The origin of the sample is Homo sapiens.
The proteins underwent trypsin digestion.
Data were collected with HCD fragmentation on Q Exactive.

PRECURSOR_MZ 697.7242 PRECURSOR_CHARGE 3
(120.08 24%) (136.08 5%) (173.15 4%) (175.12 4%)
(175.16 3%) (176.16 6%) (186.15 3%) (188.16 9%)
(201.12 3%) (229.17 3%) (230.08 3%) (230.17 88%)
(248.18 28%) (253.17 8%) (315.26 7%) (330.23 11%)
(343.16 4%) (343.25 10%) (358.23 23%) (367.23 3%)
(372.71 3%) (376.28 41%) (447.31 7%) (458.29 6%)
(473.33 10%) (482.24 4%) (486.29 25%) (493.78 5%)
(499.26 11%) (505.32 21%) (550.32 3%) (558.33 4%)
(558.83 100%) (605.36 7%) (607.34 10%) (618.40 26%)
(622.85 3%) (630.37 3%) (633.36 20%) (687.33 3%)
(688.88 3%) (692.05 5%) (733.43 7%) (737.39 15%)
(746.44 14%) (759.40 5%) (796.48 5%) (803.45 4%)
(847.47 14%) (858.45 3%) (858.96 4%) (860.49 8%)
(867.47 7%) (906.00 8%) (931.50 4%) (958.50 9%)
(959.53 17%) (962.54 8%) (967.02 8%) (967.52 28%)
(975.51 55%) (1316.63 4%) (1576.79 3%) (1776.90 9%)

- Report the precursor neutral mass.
  From (m/z − 1.00728) × 3 we get 2090.151 Da.

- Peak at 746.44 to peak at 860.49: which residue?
  That is a gap of 114.05, so it matches asparagine (N) (residue mass 114.04).

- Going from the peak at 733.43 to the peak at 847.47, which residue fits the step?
  gap=114.04; residue=asparagine (N); residue mass=114.04

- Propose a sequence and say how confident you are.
  (tmt)-QQFLNDLRNDIEK(tmt) [high]

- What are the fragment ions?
  376.28 [y1], 505.32 [y2], 253.17 [y2^2+], 618.40 [y3], 733.43 [y4], 847.47 [y5], 558.83 [y7^2+], 803.45 [y11^2+], 867.47 [y12^2+], 358.23 [b1], 486.29 [b2], 633.36 [b3], 746.44 [b4], 860.49 [b5], 975.51 [b6], 622.85 [b8^2+], 737.39 [b10^2+], 858.45 [b12^2+], 493.78 [y6-NH3^2+], 550.32 [y7-NH3^2+], 607.34 [y8-H2O^2+], 858.96 [y12-NH3^2+], 330.23 [a1], 458.29 [a2], 605.36 [a3], 692.05 [precursor-NH3^3+], 230.08 [int. ND], 343.16 [int. LND], 499.26 [int. NDLR], 120.08 [imm F], 230.17 [cleaved tag]